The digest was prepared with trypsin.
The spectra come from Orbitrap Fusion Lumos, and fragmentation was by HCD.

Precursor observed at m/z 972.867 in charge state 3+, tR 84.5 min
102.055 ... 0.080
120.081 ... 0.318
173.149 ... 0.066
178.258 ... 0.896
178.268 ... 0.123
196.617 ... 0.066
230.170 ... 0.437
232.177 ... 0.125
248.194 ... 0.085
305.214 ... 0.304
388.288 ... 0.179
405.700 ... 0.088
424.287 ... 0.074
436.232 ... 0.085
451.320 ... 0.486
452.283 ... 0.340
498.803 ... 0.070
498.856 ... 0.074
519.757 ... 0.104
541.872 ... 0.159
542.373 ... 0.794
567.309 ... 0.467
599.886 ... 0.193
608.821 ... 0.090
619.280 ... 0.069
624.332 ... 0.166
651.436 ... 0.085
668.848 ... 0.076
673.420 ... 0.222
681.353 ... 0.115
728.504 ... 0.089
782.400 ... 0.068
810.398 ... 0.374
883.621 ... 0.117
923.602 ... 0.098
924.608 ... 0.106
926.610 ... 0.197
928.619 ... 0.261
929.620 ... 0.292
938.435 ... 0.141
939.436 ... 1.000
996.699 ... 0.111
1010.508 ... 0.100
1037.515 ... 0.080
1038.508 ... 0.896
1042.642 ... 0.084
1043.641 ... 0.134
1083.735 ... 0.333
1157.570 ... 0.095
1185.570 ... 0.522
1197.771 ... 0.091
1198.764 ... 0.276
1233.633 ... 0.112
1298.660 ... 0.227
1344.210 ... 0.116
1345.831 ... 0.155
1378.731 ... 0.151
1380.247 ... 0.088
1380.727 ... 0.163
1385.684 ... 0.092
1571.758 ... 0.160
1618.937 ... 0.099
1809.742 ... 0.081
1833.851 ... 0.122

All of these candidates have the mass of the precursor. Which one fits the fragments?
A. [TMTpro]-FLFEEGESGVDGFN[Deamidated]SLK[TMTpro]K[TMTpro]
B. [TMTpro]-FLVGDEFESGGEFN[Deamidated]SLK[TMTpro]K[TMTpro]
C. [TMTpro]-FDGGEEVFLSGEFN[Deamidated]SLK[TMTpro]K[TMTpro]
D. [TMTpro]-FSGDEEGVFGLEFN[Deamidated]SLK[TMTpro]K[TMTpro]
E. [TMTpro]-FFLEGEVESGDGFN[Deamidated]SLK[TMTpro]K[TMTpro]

The peptide is [TMTpro]-FDGGEEVFLSGEFN[Deamidated]SLK[TMTpro]K[TMTpro] (C). b and y ions with a match: 14 for A, 15 for B, 24 for C, 14 for D and 14 for E.

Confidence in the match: 99%
Matched peaks: imm. E at 102.055, imm. F at 120.081, intact tag at 305.214, a1 at 424.287, y1 at 451.320, b1 at 452.283, y3++ at 498.856, y4++ at 542.373, b2 at 567.309, y5++ at 599.886, b3 at 624.332, y6++ at 673.420, b4 at 681.353, a5 at 782.400, b5 at 810.398, y2 at 883.621, b6 at 939.436, y3 at 996.699, a7 at 1010.508, b7 at 1038.508, y4 at 1083.735, b8 at 1185.570, y5 at 1198.764, b17++ at 1233.633, b9 at 1298.660, y6 at 1345.831, b10 at 1385.684, b12 at 1571.758, y9 at 1618.937, b14 at 1833.851